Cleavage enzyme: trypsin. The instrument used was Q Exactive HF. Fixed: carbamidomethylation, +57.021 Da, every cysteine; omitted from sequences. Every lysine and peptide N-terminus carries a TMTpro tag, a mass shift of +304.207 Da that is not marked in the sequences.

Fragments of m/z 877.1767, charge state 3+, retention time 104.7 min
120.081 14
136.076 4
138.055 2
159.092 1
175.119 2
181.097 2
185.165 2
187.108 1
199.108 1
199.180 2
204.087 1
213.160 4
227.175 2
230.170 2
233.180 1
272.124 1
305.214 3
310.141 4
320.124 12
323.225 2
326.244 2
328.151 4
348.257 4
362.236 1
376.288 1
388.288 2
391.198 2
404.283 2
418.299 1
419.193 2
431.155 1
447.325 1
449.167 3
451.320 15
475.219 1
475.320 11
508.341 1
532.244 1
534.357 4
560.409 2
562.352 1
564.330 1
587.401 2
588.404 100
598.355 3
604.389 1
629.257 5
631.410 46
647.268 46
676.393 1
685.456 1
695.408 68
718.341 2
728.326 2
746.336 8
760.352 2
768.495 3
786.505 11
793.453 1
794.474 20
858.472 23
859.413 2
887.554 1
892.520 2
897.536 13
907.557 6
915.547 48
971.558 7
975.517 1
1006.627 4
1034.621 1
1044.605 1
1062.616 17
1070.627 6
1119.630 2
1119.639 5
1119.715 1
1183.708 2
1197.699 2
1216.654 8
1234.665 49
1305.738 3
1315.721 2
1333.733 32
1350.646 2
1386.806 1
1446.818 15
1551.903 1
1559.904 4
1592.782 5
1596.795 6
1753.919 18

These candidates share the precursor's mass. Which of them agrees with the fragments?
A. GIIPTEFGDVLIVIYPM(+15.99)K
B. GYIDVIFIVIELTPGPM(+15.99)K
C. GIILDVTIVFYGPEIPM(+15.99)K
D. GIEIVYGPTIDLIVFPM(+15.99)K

The peptide is GIIPTEFGDVLIVIYPM(+15.99)K (A). The counts of b and y ions that match are 19 for A, 5 for B, 6 for C and 5 for D.

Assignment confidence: 99%
Assignments: imm F = 120.08, imm Y = 136.08, int PT-H2O = 181.10, int VL-CO = 185.17, int PT = 199.11, int II-CO = 199.18, int VL = 213.16, int II = 227.18, int GDV = 272.12, tag ion = 305.21, int PTE-H2O = 310.14, int FGD = 320.12, int VLI = 326.24, int PTE = 328.15, b1+ = 362.24, int FGDV = 419.19, a2+ = 447.33, int EFGD = 449.17, y1+ = 451.32, int PTEF = 475.22, b2+ = 475.32, int PTEFG = 532.24, y2-CH4SO+ = 534.36, a3+ = 560.41, b3+ = 588.40, y2+ = 598.36, y3-CH4SO+ = 631.41, int PTEFGD = 647.27, b4+ = 685.46, y3+ = 695.41, b5-H2O+ = 768.50, b5+ = 786.51, y4-CH4SO+ = 794.47, y4+ = 858.47, a6+ = 887.55, b6-H2O+ = 897.54, y5-CH4SO+ = 907.56, b6+ = 915.55, y5+ = 971.56, y6-CH4SO+ = 1006.63, a7+ = 1034.62, b7-H2O+ = 1044.61, b7+ = 1062.62, y6+ = 1070.63, b8+ = 1119.64, y7-CH4SO+ = 1119.72, y7+ = 1183.71, b9-H2O+ = 1216.65, b9+ = 1234.67, a10+ = 1305.74, b10-H2O+ = 1315.72, b10+ = 1333.73, b11+ = 1446.82, b12+ = 1559.90